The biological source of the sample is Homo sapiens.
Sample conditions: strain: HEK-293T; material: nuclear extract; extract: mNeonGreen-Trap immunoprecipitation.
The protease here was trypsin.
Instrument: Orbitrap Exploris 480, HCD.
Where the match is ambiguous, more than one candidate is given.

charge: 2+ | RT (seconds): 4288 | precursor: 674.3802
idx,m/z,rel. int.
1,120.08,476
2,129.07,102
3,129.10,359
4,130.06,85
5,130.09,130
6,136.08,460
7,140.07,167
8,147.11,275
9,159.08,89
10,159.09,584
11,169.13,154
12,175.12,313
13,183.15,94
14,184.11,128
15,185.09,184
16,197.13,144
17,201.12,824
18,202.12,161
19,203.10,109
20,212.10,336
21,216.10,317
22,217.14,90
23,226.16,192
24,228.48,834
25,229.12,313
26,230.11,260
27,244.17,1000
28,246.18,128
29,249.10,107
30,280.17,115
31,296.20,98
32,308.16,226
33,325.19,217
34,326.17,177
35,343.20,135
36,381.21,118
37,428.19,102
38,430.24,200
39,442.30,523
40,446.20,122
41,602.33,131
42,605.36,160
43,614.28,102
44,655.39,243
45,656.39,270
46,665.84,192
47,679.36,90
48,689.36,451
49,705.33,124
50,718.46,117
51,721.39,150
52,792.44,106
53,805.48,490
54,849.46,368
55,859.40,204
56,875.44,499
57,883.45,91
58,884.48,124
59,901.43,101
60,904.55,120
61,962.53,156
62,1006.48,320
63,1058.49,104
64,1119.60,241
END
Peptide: DITNVSLYPVVK
Assignment confidence: secure
Elemental formula: C62H102N14O19; Intensity explained: 26%; Bonds covered: 8 of 11; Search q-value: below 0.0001; From protein: Shugoshin 1 (SGO1, Q5FBB7); Protein positions: 443-454; Neutral mass: 1346.746 Da; Residues the ladder does not order: D1-I2, T3-N4, P9-V10
Annotation: 129.10 = y1-H2O | 130.09 = y1-NH3 | 136.08 = imm Y | 147.11 = y1 | 201.12 = a2 | 229.12 = b2 | 246.18 = y2 | 296.20 = int. PVV | 442.30 = y4 | 605.36 = y5 | 718.46 = y6 | 805.48 = y7 | 904.55 = y8